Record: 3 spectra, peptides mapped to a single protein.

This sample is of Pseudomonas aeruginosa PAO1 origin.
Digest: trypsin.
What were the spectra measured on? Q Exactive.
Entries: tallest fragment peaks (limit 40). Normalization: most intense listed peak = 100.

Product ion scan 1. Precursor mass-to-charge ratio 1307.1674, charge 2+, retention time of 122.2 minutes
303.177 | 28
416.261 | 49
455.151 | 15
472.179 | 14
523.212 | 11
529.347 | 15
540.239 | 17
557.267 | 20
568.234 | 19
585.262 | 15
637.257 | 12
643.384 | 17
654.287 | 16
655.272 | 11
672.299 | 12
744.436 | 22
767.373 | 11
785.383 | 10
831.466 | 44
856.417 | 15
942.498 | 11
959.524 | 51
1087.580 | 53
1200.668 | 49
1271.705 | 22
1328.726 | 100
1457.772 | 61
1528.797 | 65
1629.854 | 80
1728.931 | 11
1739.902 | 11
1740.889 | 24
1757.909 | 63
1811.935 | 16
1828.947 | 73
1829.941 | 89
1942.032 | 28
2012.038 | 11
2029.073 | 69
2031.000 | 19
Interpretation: NANDGISLAQTAEGALQQSTNILQR
Estimated confidence: 99%
Fragment ions:
  303.177 y2
  416.261 y3
  455.151 b5-NH3
  472.179 b5
  529.347 y4
  557.267 a6
  568.234 b6-NH3
  585.262 b6
  643.384 y5
  654.287 b7-H2O
  655.272 b7-NH3
  672.299 b7
  744.436 y6
  767.373 b8-H2O
  785.383 b8
  831.466 y7
  856.417 b9
  942.498 y8-NH3
  959.524 y8
  1087.580 y9
  1200.668 y10
  1271.705 y11
  1328.726 y12
  1457.772 y13
  1528.797 y14
  1629.854 y15
  1739.902 y16-H2O
  1740.889 y16-NH3
  1757.909 y16
  1811.935 y17-NH3
  1828.947 y17
  1829.941 y17 isotope
  1942.032 y18
  2012.038 y19-NH3
  2029.073 y19

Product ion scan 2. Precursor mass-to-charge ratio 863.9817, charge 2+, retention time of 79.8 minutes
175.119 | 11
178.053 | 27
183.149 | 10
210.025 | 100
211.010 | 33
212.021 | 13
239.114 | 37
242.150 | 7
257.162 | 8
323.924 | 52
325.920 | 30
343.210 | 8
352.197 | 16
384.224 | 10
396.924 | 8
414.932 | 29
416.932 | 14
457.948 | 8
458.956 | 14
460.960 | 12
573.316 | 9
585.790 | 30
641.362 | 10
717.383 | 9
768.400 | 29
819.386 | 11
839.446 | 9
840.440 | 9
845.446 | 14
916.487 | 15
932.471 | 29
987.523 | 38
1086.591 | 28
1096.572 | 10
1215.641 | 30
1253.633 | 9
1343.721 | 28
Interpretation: AALQKEVAAQQAELTR
Estimated confidence: 90%
Fragment ions:
  175.119 y1
  242.150 internal VAA
  384.224 b4
  641.362 b6
  717.383 y6
  768.400 b15-NH3^2
  845.446 y7
  916.487 y8
  987.523 y9
  1086.591 y10
  1215.641 y11
  1343.721 y12

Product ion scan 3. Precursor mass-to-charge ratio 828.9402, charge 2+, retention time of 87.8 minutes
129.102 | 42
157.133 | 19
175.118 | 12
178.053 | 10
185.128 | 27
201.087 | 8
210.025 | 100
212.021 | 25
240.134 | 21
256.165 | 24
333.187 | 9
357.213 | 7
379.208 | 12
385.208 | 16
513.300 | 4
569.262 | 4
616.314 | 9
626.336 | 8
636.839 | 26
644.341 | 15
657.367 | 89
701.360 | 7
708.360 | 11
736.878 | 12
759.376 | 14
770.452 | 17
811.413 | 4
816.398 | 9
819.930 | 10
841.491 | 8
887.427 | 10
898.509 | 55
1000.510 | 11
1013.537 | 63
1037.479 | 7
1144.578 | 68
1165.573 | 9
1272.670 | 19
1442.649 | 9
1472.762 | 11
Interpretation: AIAEKMDGAIPNLSAR
Estimated confidence: 99%
Fragment ions:
  157.133 a2
  175.118 y1
  185.128 b2
  201.087 internal AE
  256.165 b3
  333.187 y3
  357.213 a4
  385.208 b4
  513.300 b5
  626.336 b6-H2O
  636.839 y12^2
  644.341 b6
  657.367 y6
  701.360 y13^2
  736.878 y14^2
  759.376 b7
  770.452 y7
  816.398 b8
  819.930 prec-H2O^2
  841.491 y8
  887.427 b9
  898.509 y9
  1000.510 b10
  1013.537 y10
  1144.578 y11
  1272.670 y12
  1472.762 y14

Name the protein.
B-type flagellin (fliC, P72151).

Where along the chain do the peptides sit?
NANDGISLAQTAEGALQQSTNILQR (67-91), AALQKEVAAQQAELTR (110-125), AIAEKMDGAIPNLSAR (220-235).

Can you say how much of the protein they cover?
12% of the protein: 57 of 488 residues.